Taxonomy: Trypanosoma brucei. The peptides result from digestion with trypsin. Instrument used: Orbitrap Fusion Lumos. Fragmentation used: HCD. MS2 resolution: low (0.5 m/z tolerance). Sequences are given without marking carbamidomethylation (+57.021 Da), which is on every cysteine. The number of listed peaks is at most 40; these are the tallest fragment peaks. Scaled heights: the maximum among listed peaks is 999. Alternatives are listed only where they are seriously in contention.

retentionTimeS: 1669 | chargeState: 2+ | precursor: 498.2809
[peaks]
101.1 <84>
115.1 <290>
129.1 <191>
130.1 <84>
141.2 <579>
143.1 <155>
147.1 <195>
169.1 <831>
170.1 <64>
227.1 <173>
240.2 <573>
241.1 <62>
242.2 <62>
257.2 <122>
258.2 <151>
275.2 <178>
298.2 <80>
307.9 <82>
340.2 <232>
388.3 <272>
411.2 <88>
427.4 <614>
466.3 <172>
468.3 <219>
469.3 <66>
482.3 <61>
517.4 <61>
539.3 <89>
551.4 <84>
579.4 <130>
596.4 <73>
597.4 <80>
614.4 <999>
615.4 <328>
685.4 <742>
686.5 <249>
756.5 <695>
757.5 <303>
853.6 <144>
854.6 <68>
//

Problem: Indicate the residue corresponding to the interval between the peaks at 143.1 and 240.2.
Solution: The gap amounts to 97.1; the matching residue is proline (P) at residue mass 97.1.

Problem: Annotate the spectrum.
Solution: y1 +K at 147.1; y2 +Q at 275.2; y3 +L at 388.3; y4 +E at 517.4; y5 +P at 614.4; y5 2+ at 307.9; y6 +A at 685.4; y7 +A at 756.5; y8 +P at 853.6; y8 2+ at 427.4; b2 +AA at 143.1; b3 +P at 240.2; y1-H2O at 129.1; y2-H2O at 257.2; y2-NH3 at 258.2; y5-H2O at 596.4; y5-NH3 at 597.4; a2 at 115.1; y5 isotope at 615.4; y6 isotope at 686.5; y7 isotope at 757.5; y8 isotope at 854.6

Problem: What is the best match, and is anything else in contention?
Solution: AAPAAPELQK, 0.99

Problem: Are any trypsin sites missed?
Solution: There are none.

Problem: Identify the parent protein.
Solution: 3-hydroxyacyl-CoA dehydrogenase C-terminal domain-containing protein (Tb10.70.3190, Q38BJ2), residues 39 to 48.

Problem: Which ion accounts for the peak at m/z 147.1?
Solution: m/z 147.1 is assigned as y1, that is, the last residue (K), charge 1+.

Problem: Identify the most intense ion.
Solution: The ion y5 gives the peak at m/z 614.4; it corresponds to the last 5 residues (PELQK), charge 1+.